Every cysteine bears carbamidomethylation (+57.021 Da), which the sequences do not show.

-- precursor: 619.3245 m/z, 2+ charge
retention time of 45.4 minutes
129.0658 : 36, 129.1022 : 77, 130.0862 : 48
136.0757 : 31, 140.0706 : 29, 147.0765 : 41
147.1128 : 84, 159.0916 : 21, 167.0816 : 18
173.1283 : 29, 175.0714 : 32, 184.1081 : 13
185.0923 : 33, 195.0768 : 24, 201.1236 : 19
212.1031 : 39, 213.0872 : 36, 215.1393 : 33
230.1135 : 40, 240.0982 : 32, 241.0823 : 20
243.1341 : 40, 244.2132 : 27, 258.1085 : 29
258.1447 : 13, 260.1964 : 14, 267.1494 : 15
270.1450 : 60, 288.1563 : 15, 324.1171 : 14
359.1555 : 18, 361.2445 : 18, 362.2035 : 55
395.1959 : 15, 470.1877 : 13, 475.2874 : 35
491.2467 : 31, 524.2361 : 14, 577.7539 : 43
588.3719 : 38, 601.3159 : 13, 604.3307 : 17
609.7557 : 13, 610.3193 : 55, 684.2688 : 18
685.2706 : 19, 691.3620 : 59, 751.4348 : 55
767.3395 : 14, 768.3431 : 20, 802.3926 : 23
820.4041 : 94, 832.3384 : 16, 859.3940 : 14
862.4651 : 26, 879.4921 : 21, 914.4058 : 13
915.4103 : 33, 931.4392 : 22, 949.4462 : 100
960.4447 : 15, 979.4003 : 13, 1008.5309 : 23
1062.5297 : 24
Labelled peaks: y1 = 147.1128, y2 = 260.1964, y3 = 361.2445, y4 = 475.2874, y5 = 588.3719, y6 = 751.4348, y7 = 879.4921, y8 = 1008.5309, b2 = 230.1135, b3 = 359.1555, y1-H2O = 129.1022, y1-NH3 = 130.0862, y7-NH3 = 862.4651, b2-H2O = 212.1031, b2-NH3 = 213.0872, b4-NH3 = 470.1877, b7-H2O = 859.3940, b8-H2O = 960.4447, precursor-H2O^2 = 610.3193, immonium Y = 136.0757
Best match: QTEQYLNTIK, probability 0.99
Theoretical neutral mass: 1236.6350 Da | Mass error: -0.5 ppm | Bond coverage: 8 of 9 | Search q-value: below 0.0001 | Source protein: Transmembrane protein (EHI_153160, C4LSA8) | Species: Entamoeba histolytica
Likely also present: SSLEESLESQK/2 at m/z 618.80, with b2 = 175.0714, b3 = 288.1563, y3 = 362.2035, y4 = 491.2467, y5 = 604.3307, y6 = 691.3620, y7 = 820.4041, y8 = 949.4462, y9 = 1062.5297

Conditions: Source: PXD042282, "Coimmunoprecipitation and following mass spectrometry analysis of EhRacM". The sample under study is from Entamoeba histolytica HM-1:IMSS. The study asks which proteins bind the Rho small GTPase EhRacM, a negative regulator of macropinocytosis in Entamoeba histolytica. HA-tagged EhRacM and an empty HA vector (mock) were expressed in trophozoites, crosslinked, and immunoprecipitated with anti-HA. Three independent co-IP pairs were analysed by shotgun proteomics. Conditions of this sample: strain: HM-1:IMSS; material: trophozoites; genotype: HA-EhRacM overexpression; treatment: DSP crosslinking; medium: BIS medium; extract: anti-HA co-immunoprecipitation eluate. The protein sample was treated with trypsin for digestion. Measurements were performed with Orbitrap Fusion Lumos as the instrument.